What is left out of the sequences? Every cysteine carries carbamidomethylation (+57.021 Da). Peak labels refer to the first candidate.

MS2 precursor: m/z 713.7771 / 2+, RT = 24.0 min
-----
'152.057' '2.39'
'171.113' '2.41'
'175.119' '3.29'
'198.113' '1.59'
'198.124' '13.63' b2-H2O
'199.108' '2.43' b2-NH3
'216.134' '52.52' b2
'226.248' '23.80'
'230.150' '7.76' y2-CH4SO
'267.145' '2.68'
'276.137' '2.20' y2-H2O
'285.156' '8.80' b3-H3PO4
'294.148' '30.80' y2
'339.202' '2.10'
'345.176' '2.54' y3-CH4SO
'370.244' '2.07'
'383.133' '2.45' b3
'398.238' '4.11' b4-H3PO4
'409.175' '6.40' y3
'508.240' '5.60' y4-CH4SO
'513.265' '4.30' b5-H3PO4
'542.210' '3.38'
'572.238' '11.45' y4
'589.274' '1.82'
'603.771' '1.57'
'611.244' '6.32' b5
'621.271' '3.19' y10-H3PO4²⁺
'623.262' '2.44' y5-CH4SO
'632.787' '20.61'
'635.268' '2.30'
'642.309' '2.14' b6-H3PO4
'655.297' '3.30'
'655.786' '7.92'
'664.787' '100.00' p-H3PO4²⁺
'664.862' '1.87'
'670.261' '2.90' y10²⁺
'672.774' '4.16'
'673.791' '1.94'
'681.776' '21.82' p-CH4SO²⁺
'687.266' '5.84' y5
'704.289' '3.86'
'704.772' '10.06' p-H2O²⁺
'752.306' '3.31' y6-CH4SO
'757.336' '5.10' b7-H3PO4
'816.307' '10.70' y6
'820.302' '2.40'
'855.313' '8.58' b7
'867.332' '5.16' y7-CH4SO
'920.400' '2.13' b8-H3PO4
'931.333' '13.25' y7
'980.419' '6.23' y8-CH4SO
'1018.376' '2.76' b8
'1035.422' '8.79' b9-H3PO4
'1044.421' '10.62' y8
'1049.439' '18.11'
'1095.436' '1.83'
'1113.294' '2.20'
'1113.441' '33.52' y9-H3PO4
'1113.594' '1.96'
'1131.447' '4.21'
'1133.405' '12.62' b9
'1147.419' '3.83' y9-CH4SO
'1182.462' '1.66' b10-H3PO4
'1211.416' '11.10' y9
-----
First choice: SKS(ph)LDEDYDM(ox)K - 99%
Calculated mass: 1425.5371 Da; Matched intensity: 78%; Bonds covered: 9 of 10; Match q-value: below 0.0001; Order not shown by the fragments: M10-K11

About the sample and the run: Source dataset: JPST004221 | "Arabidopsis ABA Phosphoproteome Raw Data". The sample is from Arabidopsis thaliana. Experimental condition: strain: Col-0; genotype: wild type; material: root; treatment: abscisic acid (ABA); dose: 50 µM; time: 0 min; extract: phosphopeptide enrichment (HAMMOC). Enzyme used for proteolysis: trypsin. Spectra from Q Exactive, fragmentation method HCD.